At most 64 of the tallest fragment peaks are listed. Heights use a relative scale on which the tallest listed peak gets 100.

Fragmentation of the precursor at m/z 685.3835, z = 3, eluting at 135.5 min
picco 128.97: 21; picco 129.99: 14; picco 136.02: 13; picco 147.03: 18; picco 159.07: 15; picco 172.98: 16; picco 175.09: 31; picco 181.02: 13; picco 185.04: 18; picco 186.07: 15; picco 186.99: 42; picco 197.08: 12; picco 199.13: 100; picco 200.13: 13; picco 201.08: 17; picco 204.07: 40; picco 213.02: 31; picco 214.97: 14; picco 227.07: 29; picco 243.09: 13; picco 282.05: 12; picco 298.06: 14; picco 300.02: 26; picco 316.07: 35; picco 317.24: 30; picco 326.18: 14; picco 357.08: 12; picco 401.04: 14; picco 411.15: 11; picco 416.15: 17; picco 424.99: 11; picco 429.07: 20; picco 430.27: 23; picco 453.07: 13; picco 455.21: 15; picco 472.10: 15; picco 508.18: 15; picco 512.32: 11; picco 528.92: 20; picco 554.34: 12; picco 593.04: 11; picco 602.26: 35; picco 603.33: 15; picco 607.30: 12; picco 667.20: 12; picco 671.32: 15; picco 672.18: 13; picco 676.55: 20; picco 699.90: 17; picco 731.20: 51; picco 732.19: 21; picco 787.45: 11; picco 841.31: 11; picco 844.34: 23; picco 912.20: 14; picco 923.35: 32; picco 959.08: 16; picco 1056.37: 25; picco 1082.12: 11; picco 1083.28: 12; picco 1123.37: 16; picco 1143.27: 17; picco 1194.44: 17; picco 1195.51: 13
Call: ILGEELGFASLHDLQLLGK selected as M+1
Match probability: 0.90
Chemical formula: C94H153N23O28; Share of listed intensity explained: 26%; Bond coverage: 7 of 18; Measured neutral mass: 2053.129 Da (M+1 peak); Order not shown by the fragments: G3-L6, G7-L11, H12-Q15
Peak labels: 147.03 (y1); 204.07 (y2); 159.07 (y3(2+)); 430.27 (y4); 923.35 (y8); 699.90 (y13(2+)); 227.07 (b2); 186.99 (y2-NH3); 199.13 (a2); 671.32 (y6 or y12(2+))

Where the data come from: The biological material was derived from Homo sapiens. Conditions of this sample: run type: fraction series; material: subcutaneous adipose tissue; fraction: gel slice 1. Proteolysis was carried out with trypsin. Mass spectrometer: Orbitrap Fusion Lumos. Fragment m/z values are accurate only to about 0.5.